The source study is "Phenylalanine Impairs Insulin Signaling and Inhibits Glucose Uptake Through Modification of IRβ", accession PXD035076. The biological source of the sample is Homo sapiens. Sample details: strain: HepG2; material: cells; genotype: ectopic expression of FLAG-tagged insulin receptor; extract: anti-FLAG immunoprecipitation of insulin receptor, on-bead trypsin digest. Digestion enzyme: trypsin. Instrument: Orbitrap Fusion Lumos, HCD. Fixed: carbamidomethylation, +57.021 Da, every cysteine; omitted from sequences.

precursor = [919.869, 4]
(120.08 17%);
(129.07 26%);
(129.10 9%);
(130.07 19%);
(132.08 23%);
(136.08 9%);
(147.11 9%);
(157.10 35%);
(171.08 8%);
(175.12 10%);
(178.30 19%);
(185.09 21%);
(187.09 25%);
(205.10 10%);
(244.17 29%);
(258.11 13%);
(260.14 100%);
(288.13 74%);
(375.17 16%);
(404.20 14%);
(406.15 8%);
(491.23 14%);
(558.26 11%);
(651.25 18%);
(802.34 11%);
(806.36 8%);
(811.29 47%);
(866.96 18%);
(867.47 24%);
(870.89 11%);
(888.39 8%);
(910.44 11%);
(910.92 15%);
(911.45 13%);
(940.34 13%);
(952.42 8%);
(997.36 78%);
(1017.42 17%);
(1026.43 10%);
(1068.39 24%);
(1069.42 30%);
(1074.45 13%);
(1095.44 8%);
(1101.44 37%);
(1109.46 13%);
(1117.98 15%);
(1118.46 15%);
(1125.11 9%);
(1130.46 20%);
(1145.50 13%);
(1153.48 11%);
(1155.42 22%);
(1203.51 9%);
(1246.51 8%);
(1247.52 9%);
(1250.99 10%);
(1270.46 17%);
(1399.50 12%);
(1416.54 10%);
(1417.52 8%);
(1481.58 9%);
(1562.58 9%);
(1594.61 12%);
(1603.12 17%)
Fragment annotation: 147.11 (y1 +K); 244.17 (y2 +P); 404.20 (y3 +C); 491.23 (y4 +S); 651.25 (y5 +C); 811.29 (y6 +C); 406.15 (y6++); 940.34 (y7 +E); 997.36 (y8 +G); 1068.39 (y9 +A); 1155.42 (y10 +S); 1270.46 (y11 +D); 1399.50 (y12 +E); 1562.58 (y13 +Y); 1250.99 (y21++); 1416.54 (y24++ +SED); 1603.12 (y27++ +PFE); 1101.44 (y28+++ +P); 1130.46 (y29+++ +S); 288.13 (b2 +TW); 375.17 (b3 +S); 129.10 (y1-H2O); 1594.61 (y27-NH3++); 260.14 (a2); 129.07 (int(AG)); 157.10 (int(SP-CO)); 185.09 (int(SP)); 258.11 (int(AGE)); 558.26 (int(PPFES)); 120.08 (imm(F)); 136.08 (imm(Y))
Candidates:
1) TWSPPFESEDSQKHNQSEYEDSAGECCSCPK (0.99)
Modified residues: only the fixed ones; Matched intensity: 63%; Backbone bonds with an ion: 18 of 30; Protein: Insulin receptor (INSR, P06213); Protein positions: 684-714; Taxon: Homo sapiens; Precursor neutral mass: 3675.447 Da